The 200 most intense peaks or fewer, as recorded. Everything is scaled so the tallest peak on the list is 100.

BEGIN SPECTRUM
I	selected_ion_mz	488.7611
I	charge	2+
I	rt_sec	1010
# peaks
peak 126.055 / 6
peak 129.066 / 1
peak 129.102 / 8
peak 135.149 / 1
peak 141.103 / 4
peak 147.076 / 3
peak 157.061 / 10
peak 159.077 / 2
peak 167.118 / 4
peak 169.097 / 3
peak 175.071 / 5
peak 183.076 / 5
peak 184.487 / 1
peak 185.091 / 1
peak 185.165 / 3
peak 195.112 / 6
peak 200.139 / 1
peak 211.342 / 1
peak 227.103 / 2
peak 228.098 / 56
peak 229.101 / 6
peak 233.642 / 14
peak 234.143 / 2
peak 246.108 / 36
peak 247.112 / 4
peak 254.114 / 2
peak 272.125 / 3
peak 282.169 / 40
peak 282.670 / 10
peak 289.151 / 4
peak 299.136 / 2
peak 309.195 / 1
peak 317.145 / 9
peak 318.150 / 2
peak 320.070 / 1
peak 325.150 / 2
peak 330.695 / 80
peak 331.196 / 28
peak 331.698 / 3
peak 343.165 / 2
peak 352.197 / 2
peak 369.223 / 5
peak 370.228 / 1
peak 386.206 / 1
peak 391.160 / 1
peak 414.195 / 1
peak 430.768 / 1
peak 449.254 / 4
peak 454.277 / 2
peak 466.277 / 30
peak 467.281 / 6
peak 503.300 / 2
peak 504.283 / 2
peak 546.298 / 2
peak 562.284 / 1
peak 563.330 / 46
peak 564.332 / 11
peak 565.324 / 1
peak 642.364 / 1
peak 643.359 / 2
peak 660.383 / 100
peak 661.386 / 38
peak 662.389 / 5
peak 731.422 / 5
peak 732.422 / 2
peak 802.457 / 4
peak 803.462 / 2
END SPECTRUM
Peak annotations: 369.223 y3+; 466.277 y4+; 563.330 y5+; 282.169 y5++; 660.383 y6+; 330.695 y6++; 731.422 y7+; 802.457 y8+; 175.071 b2+; 246.108 b3+; 317.145 b4+; 414.195 b5+; 352.197 y3-NH3+; 449.254 y4-NH3+; 546.298 y5-NH3+; 643.359 y6-NH3+; 157.061 b2-H2O+; 228.098 b3-H2O+; 299.136 b4-H2O+; 147.076 a2+; 289.151 a4+; 386.206 a5+; 141.103 internal AP-CO; 159.077 internal SA; 167.118 internal PP-CO; 169.097 internal AP; 195.112 internal PP; 229.101 b3-H2O+ isotope; 247.112 b3+ isotope; 282.670 y5++ isotope; 318.150 b4+ isotope; 331.196 y6++ isotope; 331.698 y6++ 2nd isotope; 370.228 y3+ isotope; 467.281 y4+ isotope; 564.332 y5+ isotope; 661.386 y6+ isotope; 662.389 y6+ 2nd isotope; 732.422 y7+ isotope; 803.462 y8+ isotope
First choice: SSAAPPPPPR [90%]
Mods: none | Formula: C43H69N13O13 | Calculated monoisotopic mass: 975.5138 Da | Precursor mass error: -6.3 ppm | Cleavages seen: 6 of 9 | Source protein: Actin-binding protein (ABP1, P15891) | Location: 514-523 | Organism: Saccharomyces cerevisiae | Neutral mass: 975.508 Da | Order taken from the database: P8-R10

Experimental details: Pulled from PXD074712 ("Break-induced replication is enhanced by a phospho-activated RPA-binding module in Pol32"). The study's record names Escherichia coli and Saccharomyces cerevisiae. Sample details: material: recombinant Trx-Pol32 RBM (aa 248-264) fusion protein expressed in E. coli; treatment: in vitro kinase reaction with TAP-tagged Cdc5. The protease here was trypsin. The spectra come from Orbitrap Exploris 480, and fragmentation was by HCD.